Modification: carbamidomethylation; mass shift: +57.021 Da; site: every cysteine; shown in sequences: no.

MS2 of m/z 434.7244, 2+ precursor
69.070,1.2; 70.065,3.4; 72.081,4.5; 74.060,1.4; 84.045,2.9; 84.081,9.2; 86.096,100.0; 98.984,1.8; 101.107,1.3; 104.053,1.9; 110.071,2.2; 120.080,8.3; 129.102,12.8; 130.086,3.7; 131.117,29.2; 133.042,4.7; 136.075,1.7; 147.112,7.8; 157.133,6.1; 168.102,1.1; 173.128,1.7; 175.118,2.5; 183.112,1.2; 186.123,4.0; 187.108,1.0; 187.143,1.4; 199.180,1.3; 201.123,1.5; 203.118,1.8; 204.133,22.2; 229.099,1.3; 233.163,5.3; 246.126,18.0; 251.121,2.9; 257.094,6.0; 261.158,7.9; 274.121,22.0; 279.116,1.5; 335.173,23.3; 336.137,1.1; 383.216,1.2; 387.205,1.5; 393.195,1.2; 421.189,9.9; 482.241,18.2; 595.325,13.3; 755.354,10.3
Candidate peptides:
* LCIFMGK (very strong, 99%)
Mods: only the fixed ones
Mass error: -0.5 ppm
Cleavages seen: 6 of 6
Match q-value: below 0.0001
Measured neutral mass: 867.434 Da
Residues whose order the peaks leave open: none
Fragment ions:
imm K-17 84.081
imm L/I 86.096
imm K 101.107
imm M 104.053
imm F 120.080
y1-18 129.102
y1-17 130.086
imm C(cam) 133.042
y1 147.112
y2-18 186.123
y2-17 187.108
y2 204.133
internal-IF-28 233.163
a2 246.126
internal-FM-28 251.121
internal-IF 261.158
b2 274.121
internal-FM 279.116
y3 335.173
internal-FMG 336.137
b3 387.205
internal-CIF 421.189
y4 482.241
y5 595.325
y6 755.354

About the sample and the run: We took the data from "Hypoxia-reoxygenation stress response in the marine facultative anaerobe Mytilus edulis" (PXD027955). Sample: Mytilus edulis. Cleavage enzyme: trypsin. MS instrument: Q Exactive.